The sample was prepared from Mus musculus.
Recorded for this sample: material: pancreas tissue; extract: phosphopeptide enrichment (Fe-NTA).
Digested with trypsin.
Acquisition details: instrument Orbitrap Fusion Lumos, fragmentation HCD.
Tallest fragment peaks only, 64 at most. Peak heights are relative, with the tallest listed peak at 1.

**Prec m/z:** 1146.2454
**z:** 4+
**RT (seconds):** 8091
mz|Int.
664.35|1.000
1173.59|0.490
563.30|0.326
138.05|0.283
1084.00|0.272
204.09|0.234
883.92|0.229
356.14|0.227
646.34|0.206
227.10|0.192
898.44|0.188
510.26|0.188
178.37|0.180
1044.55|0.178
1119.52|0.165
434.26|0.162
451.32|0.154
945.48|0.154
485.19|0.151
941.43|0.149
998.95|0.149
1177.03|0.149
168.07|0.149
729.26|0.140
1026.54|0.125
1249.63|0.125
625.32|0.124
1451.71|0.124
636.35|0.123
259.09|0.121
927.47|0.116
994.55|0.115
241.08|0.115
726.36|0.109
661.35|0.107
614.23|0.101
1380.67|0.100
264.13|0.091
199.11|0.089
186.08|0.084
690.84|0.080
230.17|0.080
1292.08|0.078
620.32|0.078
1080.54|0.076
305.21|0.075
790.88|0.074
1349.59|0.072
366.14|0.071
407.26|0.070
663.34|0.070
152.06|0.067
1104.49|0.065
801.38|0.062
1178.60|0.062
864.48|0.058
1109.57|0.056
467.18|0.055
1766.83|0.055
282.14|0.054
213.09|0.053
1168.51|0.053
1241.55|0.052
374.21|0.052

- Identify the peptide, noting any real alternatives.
  * [+304.2071]-EETPPSVEPEEEEDTEDAGLDDWEAMAS[+79.9663]DEEREK[+304.2071] (99%)

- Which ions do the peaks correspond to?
  451.32,y_1+
994.55,y_5+
1109.57,y_6+
1168.51,y_17++
434.26,b_1+
563.30,b_2+
664.35,b_3+
945.48,b_6+
1044.55,b_7+
1173.59,b_8+
1178.60,y_7-H3PO4+
1249.63,y_8-H3PO4+
625.32,y_8-H3PO4++
1380.67,y_9-H3PO4+
690.84,y_9-H3PO4++
1451.71,y_10-H3PO4+
726.36,y_10-H3PO4++
790.88,y_11-H3PO4++
1766.83,y_12-H3PO4+
883.92,y_12-H3PO4++
941.43,y_13-H3PO4++
998.95,y_14-H3PO4++
1084.00,y_16-H3PO4++
1119.52,y_17-H3PO4++
1177.03,y_18-H3PO4++
1241.55,y_19-H3PO4++
1292.08,y_20-H3PO4++
1349.59,y_21-H3PO4++
646.34,b_3-H2O+
927.47,b_6-H2O+
1026.54,b_7-H2O+
636.35,a_3+
199.11,int TP
227.10,int EP
241.08,int EE-H2O
259.09,int EE
264.13,int PPS-H2O
282.14,int PPS
356.14,int EPE
485.19,int EPEE
510.26,int PPSVE
614.23,int PEEEE
729.26,int PEEEED
305.21,whole tag